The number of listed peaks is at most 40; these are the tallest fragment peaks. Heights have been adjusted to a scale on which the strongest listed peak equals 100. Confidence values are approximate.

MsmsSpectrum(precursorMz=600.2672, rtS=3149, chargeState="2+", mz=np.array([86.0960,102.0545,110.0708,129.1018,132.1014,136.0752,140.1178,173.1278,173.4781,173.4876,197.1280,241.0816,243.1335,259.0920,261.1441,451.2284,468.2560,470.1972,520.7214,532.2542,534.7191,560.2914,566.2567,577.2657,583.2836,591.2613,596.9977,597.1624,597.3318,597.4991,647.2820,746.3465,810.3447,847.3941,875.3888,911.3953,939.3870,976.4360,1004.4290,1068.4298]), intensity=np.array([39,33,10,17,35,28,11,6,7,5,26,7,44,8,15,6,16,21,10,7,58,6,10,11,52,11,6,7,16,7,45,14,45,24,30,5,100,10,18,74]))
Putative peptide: RM[+15.9949]LDDYEEI (99%)
Modifications: oxidation on M2
Bonds covered: 5 of 8
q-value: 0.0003
Neutral mass: 1198.520 Da
Assigned peaks: b7 939.3870, b8 1068.4298, b8 2+ 534.7191, b5-CH4SO 583.2836, b5 647.2820, b6 810.3447, y2-H2O 243.1335, Imm-L/I 86.0960, y1 132.1014, Imm-E 102.0545, b7-CH4SO 875.3888, Imm-Y 136.0752, b7 2+ 470.1972, b8-CH4SO 1004.4290, b4-CH4SO 468.2560, y2 261.1441, b6-CH4SO 746.3465, p-H2O 2+ 591.2613, internal EE 259.0920, b4 532.2542, internal EE-H2O 241.0816, a7 911.3953

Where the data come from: Biological source: Homo sapiens. The sample: run type: fraction series; strain: SK-N-MC expressing HLA-A*02:01; material: cells; health: Ewing sarcoma; treatment: interferon gamma; dose: 100 IU/mL; time: 24 h; extract: HLA class I peptides (bb7.2 immunoprecipitation); fraction: 9. The peptides were measured without protease digestion. Acquisition details: instrument Orbitrap Fusion, fragmentation HCD.